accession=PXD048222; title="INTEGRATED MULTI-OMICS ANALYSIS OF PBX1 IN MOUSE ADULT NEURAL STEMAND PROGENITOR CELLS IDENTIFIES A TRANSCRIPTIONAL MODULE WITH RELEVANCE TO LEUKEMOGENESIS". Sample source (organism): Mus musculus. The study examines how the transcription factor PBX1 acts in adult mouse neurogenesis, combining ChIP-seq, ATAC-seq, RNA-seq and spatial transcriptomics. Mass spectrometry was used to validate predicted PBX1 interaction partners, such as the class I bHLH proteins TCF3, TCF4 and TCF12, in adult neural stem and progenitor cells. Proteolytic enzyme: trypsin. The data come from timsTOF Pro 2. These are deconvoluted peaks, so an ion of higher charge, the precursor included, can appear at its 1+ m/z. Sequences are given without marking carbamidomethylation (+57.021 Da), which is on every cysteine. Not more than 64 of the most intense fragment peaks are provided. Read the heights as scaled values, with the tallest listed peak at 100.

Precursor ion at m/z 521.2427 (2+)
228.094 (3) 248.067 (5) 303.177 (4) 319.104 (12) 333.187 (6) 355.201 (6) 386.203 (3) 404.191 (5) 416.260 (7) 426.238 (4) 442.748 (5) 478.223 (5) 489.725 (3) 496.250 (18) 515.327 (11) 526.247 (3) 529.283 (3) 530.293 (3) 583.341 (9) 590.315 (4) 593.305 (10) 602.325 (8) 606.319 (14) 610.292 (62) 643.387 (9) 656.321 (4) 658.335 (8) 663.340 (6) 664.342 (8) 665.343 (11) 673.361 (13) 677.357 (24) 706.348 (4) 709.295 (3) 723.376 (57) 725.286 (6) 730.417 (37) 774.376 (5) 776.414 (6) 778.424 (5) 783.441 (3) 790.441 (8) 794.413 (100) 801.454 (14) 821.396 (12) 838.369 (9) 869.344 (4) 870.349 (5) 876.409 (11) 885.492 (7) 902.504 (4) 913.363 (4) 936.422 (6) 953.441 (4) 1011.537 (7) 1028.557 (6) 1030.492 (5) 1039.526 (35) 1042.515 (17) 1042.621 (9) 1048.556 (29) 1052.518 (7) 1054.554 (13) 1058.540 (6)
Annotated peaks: 333.187 = y3; 496.250 = y4; 610.292 = y5; 723.376 = y6; 794.413 = y7; 248.067 = b2; 319.104 = b3; 709.295 = b6; 706.348 = y6-NH3
Assignment: SCAINYSAR
Match confidence: firm
Mods: only the fixed ones
Elemental formula: C42H68N14O15S
Monoisotopic mass: 1040.4709 Da
Matched intensity: 36%
From protein: Centrosomal protein of 135 kDa (Cep135, Q6P5D4)
Protein positions: 472-480
Organism: Mus musculus
Precursor neutral mass: 1040.471 Da
Residues whose order the peaks leave open: S1-C2, S7-R9